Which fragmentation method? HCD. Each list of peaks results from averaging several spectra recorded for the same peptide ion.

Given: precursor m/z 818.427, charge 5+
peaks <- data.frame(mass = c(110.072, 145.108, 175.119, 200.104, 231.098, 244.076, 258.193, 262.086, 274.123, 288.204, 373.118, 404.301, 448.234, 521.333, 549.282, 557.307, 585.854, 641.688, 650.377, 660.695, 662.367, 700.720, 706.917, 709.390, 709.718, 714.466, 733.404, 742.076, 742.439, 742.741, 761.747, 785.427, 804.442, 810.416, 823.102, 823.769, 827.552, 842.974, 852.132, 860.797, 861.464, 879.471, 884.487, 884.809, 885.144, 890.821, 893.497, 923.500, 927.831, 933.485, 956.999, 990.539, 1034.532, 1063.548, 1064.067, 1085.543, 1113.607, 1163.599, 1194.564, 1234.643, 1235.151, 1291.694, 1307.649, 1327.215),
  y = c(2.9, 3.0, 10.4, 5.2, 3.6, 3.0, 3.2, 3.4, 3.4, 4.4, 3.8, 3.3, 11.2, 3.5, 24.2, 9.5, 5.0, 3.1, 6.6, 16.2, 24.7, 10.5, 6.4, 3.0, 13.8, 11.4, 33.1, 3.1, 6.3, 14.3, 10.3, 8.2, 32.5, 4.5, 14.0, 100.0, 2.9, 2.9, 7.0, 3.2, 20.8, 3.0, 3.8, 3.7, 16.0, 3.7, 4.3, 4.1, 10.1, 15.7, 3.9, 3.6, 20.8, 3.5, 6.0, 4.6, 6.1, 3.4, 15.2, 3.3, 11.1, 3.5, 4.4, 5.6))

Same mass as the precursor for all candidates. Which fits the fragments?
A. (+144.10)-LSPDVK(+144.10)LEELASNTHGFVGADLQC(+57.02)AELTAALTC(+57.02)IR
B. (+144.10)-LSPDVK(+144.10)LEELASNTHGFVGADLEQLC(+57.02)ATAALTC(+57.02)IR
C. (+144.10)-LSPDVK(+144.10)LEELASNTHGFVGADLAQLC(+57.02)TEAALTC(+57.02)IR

Answer: C, (+144.10)-LSPDVK(+144.10)LEELASNTHGFVGADLAQLC(+57.02)TEAALTC(+57.02)IR.

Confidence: 99%
Labelled peaks: 110.072 = imm H, 145.108 = cleaved tag, 175.119 = y1, 200.104 = int. AQ, 231.098 = int. TE, 244.076 = int. C(+57.02)T-H2O, 258.193 = b1, 262.086 = int. C(+57.02)T, 274.123 = int. LC(+57.02), 288.204 = y2, 448.234 = y3, 521.333 = b7²⁺, 549.282 = y4, 557.307 = b4, 585.854 = b8²⁺, 641.688 = b15³⁺, 650.377 = b9²⁺, 660.695 = b16³⁺, 662.367 = y5, 706.917 = b10²⁺, 709.718 = b17³⁺, 733.404 = y6, 742.439 = b11²⁺, 742.741 = b18³⁺, 761.747 = b19³⁺, 785.427 = b20³⁺, 804.442 = y7, 810.416 = y14²⁺, 823.769 = b21³⁺, 842.974 = b13²⁺, 861.464 = b22³⁺, 884.487 = b14-H2O²⁺, 885.144 = b23³⁺, 893.497 = b14²⁺, 927.831 = b24³⁺, 933.485 = y8, 990.539 = b16²⁺, 1034.532 = y9, 1064.067 = b17²⁺, 1113.607 = b18²⁺, 1194.564 = y10, 1235.151 = b21²⁺, 1291.694 = b22²⁺, 1307.649 = y11, 1327.215 = b23²⁺